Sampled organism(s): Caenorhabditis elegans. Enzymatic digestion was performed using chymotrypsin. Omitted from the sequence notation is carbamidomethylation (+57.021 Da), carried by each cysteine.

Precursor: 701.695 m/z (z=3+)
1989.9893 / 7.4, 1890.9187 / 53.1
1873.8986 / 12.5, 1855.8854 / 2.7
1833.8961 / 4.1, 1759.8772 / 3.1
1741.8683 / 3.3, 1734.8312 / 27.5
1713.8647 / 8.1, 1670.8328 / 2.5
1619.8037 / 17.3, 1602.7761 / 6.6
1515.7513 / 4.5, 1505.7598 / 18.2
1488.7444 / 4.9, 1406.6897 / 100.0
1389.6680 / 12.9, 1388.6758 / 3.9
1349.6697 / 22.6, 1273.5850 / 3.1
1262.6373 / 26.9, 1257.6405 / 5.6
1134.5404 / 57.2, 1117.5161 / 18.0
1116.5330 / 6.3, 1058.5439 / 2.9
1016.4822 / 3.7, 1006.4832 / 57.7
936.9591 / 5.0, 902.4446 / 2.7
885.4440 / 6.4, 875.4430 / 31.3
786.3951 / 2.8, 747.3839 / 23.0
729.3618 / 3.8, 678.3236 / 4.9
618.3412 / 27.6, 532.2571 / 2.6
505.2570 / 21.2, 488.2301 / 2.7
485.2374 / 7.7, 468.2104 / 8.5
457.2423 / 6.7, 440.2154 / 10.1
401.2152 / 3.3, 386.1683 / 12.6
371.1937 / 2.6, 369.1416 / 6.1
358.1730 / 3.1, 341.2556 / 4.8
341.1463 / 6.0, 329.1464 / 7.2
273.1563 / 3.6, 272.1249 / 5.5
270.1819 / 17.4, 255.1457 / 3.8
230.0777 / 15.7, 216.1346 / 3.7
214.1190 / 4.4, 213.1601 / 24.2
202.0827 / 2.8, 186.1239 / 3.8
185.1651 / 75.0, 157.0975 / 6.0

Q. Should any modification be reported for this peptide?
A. No, nothing to report.

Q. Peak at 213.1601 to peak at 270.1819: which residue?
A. The match is glycine (G): gap 57.0218, residue mass 57.0215.

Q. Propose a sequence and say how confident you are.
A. LVGVDNVGSKQMQEIRQAM, very strong

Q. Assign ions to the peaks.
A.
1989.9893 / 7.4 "y18", 1890.9187 / 53.1 "y17"
1873.8986 / 12.5 "y17-NH3", 1855.8854 / 2.7 "none"
1833.8961 / 4.1 "y16", 1759.8772 / 3.1 "none"
1741.8683 / 3.3 "none", 1734.8312 / 27.5 "y15"
1713.8647 / 8.1 "none", 1670.8328 / 2.5 "none"
1619.8037 / 17.3 "y14", 1602.7761 / 6.6 "y14-NH3"
1515.7513 / 4.5 "none", 1505.7598 / 18.2 "y13"
1488.7444 / 4.9 "y13-NH3", 1406.6897 / 100.0 "y12"
1389.6680 / 12.9 "y12-NH3", 1388.6758 / 3.9 "y12-H2O"
1349.6697 / 22.6 "y11", 1273.5850 / 3.1 "none"
1262.6373 / 26.9 "y10", 1257.6405 / 5.6 "none"
1134.5404 / 57.2 "y9", 1117.5161 / 18.0 "y9-NH3"
1116.5330 / 6.3 "y9-H2O", 1058.5439 / 2.9 "none"
1016.4822 / 3.7 "none", 1006.4832 / 57.7 "y8"
936.9591 / 5.0 "y17-H2O++", 902.4446 / 2.7 "none"
885.4440 / 6.4 "none", 875.4430 / 31.3 "y7"
786.3951 / 2.8 "none", 747.3839 / 23.0 "y6"
729.3618 / 3.8 "none", 678.3236 / 4.9 "none"
618.3412 / 27.6 "y5", 532.2571 / 2.6 "none"
505.2570 / 21.2 "y4", 488.2301 / 2.7 "y4-NH3"
485.2374 / 7.7 "none", 468.2104 / 8.5 "none"
457.2423 / 6.7 "none", 440.2154 / 10.1 "none"
401.2152 / 3.3 "int(GSKQ)", 386.1683 / 12.6 "int(GVDN)"
371.1937 / 2.6 "int(QEI)", 369.1416 / 6.1 "none"
358.1730 / 3.1 "int(NVGS)", 341.2556 / 4.8 "none"
341.1463 / 6.0 "none", 329.1464 / 7.2 "int(VDN)"
273.1563 / 3.6 "int(GSK)", 272.1249 / 5.5 "int(GVD)"
270.1819 / 17.4 "b3", 255.1457 / 3.8 "int(GSK-H2O)"
230.0777 / 15.7 "int(DN)", 216.1346 / 3.7 "int(SK)"
214.1190 / 4.4 "int(NV)", 213.1601 / 24.2 "b2"
202.0827 / 2.8 "int(DN-CO)", 186.1239 / 3.8 "int(NV-CO)"
185.1651 / 75.0 "a2", 157.0975 / 6.0 "int(VG)"

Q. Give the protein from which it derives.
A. Large ribosomal subunit protein uL10 (rplp-0, Q93572), residues 29 to 47.